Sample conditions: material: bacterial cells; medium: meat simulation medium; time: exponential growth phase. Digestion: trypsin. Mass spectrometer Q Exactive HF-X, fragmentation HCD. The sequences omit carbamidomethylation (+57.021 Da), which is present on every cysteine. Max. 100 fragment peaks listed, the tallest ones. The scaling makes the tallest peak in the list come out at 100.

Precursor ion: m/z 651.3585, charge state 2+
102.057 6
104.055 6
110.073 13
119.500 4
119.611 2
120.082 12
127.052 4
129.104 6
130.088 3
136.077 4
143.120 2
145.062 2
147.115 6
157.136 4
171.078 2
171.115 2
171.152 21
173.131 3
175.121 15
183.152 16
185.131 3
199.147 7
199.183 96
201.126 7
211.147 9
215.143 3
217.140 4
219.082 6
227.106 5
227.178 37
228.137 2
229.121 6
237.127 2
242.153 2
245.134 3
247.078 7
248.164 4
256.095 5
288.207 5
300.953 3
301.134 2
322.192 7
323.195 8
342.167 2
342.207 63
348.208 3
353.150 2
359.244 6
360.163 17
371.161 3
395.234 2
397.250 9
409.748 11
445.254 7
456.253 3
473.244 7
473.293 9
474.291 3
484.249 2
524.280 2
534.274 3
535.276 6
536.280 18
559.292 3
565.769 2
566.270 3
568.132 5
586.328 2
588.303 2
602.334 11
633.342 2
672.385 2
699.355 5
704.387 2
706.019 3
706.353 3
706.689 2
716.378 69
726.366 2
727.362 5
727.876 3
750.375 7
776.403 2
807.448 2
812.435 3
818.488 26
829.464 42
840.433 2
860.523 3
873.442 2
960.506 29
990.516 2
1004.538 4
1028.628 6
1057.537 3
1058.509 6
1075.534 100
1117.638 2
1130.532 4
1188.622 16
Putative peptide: ILDMINENALR
Match probability: 0.99
Not ruled out: none found
Precursor error: +16.5 ppm
Intensity explained: 64%
Protein: DEAD-box ATP-dependent RNA helicase CshB (cshB, A0AAW9K4T5)
Protein positions: 135-145
Protein's organism: Carnobacterium maltaromaticum
Order not fixed by the main ion series: none
Matched peaks:
y9	1075.534
a2	199.183
y6	716.378
b3	342.207
y7	829.464
b2	227.178
y8	960.506
int. LDM	360.163
y10	1188.622
y1	175.121
y5	602.334
y4	473.293
int. DM	247.078
a4	445.254
b4	473.244
int. LD-28	201.126
y3	359.244
int. LD	229.121
immonium M	104.055
y9-17	1058.509
int. DM-28	219.082
immonium E	102.057
y6-17	699.355
y2	288.207
int. MI-28	217.140
int. AL-28	157.136
y7-17	812.435
int. AL	185.131
int. MI	245.134
int. IN	228.137